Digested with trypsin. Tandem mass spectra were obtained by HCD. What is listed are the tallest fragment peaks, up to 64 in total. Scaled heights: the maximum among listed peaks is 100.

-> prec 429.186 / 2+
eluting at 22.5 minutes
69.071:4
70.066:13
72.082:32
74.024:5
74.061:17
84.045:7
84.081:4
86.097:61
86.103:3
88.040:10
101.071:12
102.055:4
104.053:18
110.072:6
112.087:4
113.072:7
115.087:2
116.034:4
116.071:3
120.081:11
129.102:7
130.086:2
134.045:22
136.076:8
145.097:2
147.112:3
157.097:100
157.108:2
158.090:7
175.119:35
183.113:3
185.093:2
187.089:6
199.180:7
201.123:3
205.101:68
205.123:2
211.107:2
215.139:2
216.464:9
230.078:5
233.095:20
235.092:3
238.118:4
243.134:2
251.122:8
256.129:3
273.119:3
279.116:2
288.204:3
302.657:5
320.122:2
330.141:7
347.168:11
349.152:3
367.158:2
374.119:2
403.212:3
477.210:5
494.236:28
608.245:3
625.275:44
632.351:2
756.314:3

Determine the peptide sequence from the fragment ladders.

Charge 2+ and m/z 429.186 put the neutral mass of the precursor at 856.357 Da.

y series from the C-terminal end, starting value H2O + H+ (19.018):
y1 175.119: +156.101 = R
y3 347.168: +172.049 = a gap consistent with D + G
y4 494.236: +147.068 = F
y5 625.275: +131.039 = M
y6 756.314: +131.039 = M
Step from the last y ion to MH+: 101.05 = T

From these steps alone: TMMF<172.049>R.

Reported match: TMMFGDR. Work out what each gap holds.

172.049: GD, 172.048 by calculation
Total: 856.357 Da calculated, 856.357 Da from the precursor.

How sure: 99%
Interpreted peaks: 74.061 a1, 88.040 immonium D, 104.053 immonium M, 112.087 immonium R-NH3, 120.081 immonium F, 157.108 y1-H2O, 158.090 y1-NH3, 175.119 y1, 205.101 a2, 233.095 b2, 251.122 int. MF-CO, 273.119 y2-NH3, 279.116 int. MF, 320.122 int. FGD, 330.141 y3-NH3, 347.168 y3, 477.210 y4-NH3, 494.236 y4, 608.245 y5-NH3, 625.275 y5, 756.314 y6